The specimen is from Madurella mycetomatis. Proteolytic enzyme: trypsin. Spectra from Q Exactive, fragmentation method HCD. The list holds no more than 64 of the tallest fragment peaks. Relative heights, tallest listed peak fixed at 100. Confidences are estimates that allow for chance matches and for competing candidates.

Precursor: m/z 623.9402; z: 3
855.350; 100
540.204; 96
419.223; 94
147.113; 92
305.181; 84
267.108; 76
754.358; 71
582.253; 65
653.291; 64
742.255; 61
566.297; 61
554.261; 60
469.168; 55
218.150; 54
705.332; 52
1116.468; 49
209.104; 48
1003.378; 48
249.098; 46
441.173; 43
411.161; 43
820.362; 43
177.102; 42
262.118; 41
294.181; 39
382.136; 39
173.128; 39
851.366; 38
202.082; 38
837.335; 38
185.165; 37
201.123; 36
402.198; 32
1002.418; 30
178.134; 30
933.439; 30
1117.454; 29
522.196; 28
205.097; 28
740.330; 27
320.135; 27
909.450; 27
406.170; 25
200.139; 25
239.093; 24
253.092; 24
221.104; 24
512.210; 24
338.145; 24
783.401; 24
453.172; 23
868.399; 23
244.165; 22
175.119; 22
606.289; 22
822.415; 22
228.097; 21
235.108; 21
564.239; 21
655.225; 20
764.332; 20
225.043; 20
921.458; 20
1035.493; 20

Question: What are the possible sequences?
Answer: LSDEHASDFNMGFNSAK
Match confidence: 0.99
Close rivals: none found

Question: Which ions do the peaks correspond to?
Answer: 147.113 y1; 173.128 a2; 177.102 internal-GF-28; 200.139 y2-18; 201.123 b2; 202.082 internal-NS; 205.097 internal-GF; 209.104 internal-HA; 218.150 y2; 249.098 internal-EH-18; 262.118 internal-FN; 267.108 internal-EH; 305.181 y3; 320.135 internal-EHA-18; 338.145 internal-EHA; 382.136 internal-DEH; 402.198 y4-17; 406.170 internal-GFNS; 411.161 internal-HASD; 419.223 y4; 453.172 internal-DEHA; 469.168 internal-SDEH; 554.261 a5; 564.239 b5-18; 566.297 y5; 582.253 b5; 606.289 y6-17; 653.291 b6; 740.330 b7; 754.358 y7; 837.335 b8-18; 851.366 y8-17; 855.350 b8; 868.399 y8; 1002.418 b9; 1116.468 b10

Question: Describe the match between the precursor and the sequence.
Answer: m/z (calc) = 623.9406; error = -0.6 ppm.